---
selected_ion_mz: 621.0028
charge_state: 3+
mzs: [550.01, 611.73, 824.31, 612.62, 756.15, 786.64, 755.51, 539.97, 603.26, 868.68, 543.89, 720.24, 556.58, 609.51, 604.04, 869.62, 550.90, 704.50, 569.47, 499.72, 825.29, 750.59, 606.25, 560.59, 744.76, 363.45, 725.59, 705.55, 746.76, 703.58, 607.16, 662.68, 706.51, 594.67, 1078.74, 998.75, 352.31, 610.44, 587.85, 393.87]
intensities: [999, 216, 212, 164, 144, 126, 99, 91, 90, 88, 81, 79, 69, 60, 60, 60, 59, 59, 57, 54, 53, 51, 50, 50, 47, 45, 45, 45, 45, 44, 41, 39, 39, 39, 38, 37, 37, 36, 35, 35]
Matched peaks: 725.59 y7+, 499.72 y10++ +GTD, 556.58 y11++ +I, 755.51 y15++, 824.31 y16++ +H, 550.01 y16+++, 352.31 b3+ +TIH, 543.89 y16-H2O+++
Assignment: TIHADLVIGTDGVHSAVR - almost certain
Theoretical neutral mass: 1859.9854 Da
Matched intensity: 43%
Bonds covered: 5 of 17
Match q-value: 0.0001
Precursor neutral mass: 1859.987 Da
Stretches of unproven order: T1-I2, A4-V7, G9-D11, G12-R18

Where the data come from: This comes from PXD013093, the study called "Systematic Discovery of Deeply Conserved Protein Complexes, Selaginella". The sample analysed here came from Selaginella moellendorffii. Experimental condition: run type: fraction series; material: green tissue; extract: native protein extract, size exclusion chromatography; fraction: SEC fraction 26. Digestion: trypsin. For these measurements the instrument was Orbitrap Fusion Lumos. Fragments were measured at unit resolution, so match them within 0.5 m/z.